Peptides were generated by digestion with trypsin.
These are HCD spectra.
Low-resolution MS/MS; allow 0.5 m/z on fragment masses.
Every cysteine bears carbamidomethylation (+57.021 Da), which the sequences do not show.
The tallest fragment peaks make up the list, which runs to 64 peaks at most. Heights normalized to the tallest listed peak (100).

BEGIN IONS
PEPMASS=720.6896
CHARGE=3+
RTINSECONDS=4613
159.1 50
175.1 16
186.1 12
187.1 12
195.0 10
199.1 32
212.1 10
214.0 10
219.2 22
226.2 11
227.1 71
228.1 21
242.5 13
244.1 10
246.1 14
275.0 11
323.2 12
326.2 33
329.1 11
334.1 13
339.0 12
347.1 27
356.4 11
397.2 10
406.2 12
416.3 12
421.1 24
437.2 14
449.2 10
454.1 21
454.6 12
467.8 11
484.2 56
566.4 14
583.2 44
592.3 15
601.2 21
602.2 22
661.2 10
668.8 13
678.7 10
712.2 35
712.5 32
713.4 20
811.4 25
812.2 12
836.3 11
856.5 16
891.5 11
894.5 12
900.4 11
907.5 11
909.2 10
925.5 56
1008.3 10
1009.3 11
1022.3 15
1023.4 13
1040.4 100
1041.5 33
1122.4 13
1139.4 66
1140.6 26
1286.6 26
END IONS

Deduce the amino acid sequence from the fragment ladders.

The precursor at m/z 720.6896, charge 3+, has a neutral mass of 2159.047 Da.

Take water plus a proton (19.018) as the start and read the y series from the C-terminus:
y1 175.1: +156.1 = R
y2 246.1: +71.0 = A
y3 347.1: +101.0 = T
y4 484.2: +137.1 = H
y5 583.2: +99.0 = V
y6 712.2: +129.0 = E
y7 811.4: +99.2 = V
y8 925.5: +114.1 = N
y9 1040.4: +114.9 = D
y10 1139.4: +99.0 = V
y11 1286.6: +147.2 = F
Whole peptide (MH+) minus the last y ion: 873.5 = a gap, left open

b series, N-terminal residue first, counted from a proton (1.007):
b2 227.1: +226.1 = a gap that may be E + P, or L/I + L/I (this step gives no order)
b3 326.2: +99.1 = V
b4 454.1: +127.9 = K/Q
b5 601.2: +147.1 = F

Joining the ladders at b 601.2 and y 1286.6: 273.3 = a gap that may be C(+57.02) + L/I, or S + W (this step gives no order)

Result: (226.1 Da)V(K/Q)F(273.3 Da)FVDNVEVHTAR, incomplete where a mass is shown.

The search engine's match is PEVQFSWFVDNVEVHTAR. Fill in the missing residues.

226.1 = PE (calculated 226.095)
273.3 = SW (calculated 273.111)
The whole peptide comes to 2159.044 Da, against 2159.047 measured.

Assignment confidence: 99%
Matched peaks:
175.1,y1+
246.1,y2+
347.1,y3+
484.2,y4+
242.5,y4++
583.2,y5+
712.2,y6+
811.4,y7+
406.2,y7++
925.5,y8+
1040.4,y9+
1139.4,y10+
1286.6,y11+
227.1,b2+
326.2,b3+
454.1,b4+
601.2,b5+
907.5,b15++
329.1,y3-H2O+
1122.4,y10-NH3+
437.2,b4-NH3+
199.1,a2+
159.1,imm(W)
812.2,y7+ M+1
1041.5,y9+ M+1
1140.6,y10+ M+1